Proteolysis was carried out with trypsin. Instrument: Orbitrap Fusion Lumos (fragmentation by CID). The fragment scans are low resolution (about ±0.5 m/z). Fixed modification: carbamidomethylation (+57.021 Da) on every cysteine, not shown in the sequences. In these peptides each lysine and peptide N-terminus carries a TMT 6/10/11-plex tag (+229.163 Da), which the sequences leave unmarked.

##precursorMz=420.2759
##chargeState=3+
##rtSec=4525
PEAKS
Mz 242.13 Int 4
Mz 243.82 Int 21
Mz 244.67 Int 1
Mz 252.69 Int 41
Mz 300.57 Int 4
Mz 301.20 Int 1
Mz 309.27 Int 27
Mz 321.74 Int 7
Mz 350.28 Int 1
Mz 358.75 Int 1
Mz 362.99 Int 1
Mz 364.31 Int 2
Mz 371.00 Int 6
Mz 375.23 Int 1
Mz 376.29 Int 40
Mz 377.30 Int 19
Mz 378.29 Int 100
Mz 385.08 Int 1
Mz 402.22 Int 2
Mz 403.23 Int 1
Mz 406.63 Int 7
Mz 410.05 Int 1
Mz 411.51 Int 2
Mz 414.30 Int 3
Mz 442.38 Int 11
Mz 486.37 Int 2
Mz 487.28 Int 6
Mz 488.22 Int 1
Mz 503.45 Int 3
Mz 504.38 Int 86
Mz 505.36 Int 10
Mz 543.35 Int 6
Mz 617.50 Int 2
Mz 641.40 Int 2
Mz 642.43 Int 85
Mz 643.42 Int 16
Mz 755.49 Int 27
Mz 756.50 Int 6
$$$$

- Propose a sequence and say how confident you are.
  LAEVIQK (near certain, 98%)

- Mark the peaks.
    252.69 y2^2
  309.27 y3^2
  321.74 b4^2
  376.29 y1
  378.29 b5^2
  442.38 b6^2
  487.28 y2-17
  488.22 y2-17 iso1
  504.38 y2
  505.36 y2 iso1
  543.35 b3
  617.50 y3
  642.43 b4
  643.42 b4 iso1
  755.49 b5
  756.50 b5 iso1